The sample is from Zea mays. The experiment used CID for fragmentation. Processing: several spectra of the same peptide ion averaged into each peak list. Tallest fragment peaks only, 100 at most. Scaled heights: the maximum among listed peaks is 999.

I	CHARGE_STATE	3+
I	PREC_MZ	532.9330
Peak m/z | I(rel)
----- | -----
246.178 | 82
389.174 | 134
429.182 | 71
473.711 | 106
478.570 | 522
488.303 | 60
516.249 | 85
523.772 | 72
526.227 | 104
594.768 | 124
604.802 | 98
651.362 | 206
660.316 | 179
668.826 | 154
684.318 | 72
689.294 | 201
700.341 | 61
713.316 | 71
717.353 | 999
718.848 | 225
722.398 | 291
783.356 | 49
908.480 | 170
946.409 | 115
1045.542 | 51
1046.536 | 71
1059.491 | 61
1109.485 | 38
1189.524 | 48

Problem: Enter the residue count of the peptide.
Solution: Number of residues: 12.

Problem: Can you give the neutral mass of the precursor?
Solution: The expression (m/z − 1.00728) × 3 evaluates to 1595.777 Da.

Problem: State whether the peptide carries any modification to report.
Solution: No, none.

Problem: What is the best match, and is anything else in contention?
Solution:
- YPQYHWAYLEVK | very high, 99%

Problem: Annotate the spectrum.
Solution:
- 246.178: y2
- 389.174: b3
- 429.182: b6-H2O 2+
- 473.711: b7 2+
- 478.570: y11 3+
- 488.303: y4
- 526.227: internal-PQYH
- 604.802: y9 2+
- 651.362: y5
- 660.316: y10-NH3 2+
- 668.826: y10 2+
- 689.294: b5
- 717.353: y11 2+
- 722.398: y6
- 783.356: internal-PQYHWA
- 908.480: y7
- 946.409: b7
- 1045.542: y8
- 1109.485: b8